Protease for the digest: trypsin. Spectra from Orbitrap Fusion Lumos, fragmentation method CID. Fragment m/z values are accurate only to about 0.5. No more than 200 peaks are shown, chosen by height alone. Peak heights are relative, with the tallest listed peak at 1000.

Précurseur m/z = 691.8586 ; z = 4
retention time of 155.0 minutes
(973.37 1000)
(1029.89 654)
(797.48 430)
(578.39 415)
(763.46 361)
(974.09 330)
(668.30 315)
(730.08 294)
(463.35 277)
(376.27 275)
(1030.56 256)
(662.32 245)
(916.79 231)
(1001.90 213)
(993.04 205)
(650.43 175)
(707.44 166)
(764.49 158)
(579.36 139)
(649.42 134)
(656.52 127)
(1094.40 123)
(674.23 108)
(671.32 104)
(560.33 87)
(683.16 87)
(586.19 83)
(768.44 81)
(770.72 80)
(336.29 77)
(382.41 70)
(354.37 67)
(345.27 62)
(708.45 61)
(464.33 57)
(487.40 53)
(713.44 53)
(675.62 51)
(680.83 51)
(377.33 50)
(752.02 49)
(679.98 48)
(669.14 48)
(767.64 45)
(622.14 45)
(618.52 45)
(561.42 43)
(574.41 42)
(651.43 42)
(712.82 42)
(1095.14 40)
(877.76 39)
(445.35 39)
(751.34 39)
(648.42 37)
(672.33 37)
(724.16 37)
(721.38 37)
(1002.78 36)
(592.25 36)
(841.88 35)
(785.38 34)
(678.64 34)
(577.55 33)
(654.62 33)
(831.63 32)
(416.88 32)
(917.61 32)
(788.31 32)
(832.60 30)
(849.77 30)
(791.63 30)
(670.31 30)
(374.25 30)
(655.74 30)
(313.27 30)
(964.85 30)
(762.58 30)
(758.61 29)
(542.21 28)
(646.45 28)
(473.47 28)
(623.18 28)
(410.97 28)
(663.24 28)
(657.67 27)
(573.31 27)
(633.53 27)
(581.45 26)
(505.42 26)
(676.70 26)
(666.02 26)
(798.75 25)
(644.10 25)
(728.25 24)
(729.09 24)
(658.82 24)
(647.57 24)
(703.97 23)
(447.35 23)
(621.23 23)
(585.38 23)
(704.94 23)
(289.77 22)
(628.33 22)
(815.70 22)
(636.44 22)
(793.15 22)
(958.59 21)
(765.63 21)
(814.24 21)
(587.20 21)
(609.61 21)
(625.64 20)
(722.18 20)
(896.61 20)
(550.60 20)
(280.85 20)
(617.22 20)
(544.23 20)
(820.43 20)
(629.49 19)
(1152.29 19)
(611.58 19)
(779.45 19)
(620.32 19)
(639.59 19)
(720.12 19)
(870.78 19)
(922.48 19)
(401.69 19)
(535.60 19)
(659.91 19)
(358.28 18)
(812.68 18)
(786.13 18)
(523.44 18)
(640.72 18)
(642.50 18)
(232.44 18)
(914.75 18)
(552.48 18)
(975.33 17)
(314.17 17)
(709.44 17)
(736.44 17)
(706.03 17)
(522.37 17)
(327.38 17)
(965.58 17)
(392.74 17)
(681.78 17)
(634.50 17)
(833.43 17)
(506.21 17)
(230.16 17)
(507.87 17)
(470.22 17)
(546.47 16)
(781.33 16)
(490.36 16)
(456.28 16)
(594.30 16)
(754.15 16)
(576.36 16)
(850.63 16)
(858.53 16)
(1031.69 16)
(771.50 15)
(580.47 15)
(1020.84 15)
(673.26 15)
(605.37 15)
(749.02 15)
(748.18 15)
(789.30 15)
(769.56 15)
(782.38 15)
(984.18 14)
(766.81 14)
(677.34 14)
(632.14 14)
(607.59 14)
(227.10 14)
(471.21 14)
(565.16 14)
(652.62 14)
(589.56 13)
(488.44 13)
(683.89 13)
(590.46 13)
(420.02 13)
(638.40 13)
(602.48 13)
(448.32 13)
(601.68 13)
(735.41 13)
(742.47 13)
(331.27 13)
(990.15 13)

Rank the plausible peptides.
1. (tmt)-EQYIPNEEFLHSDLLEDSK(tmt) (99%)

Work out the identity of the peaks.
- y1, 376.27
- y1 isotope, 377.33
- y2-H2O, 445.35
- y2, 463.35
- y2 isotope, 464.33
- b2, 487.40
- b2 isotope, 488.44
- y3-H2O, 560.33
- y3, 578.39
- y3 isotope, 579.36
- b3, 650.43
- b3 isotope, 651.43
- y15+++, 668.30
- y4, 707.44
- y4 isotope, 708.45
- b4, 763.46
- b4 isotope, 764.49
- b13++, 916.79
- b14++, 973.37
- y15++, 1001.90
- b15++, 1029.89
- y7-H2O, 1030.56
- y7-H2O isotope, 1031.69
- b16++, 1094.40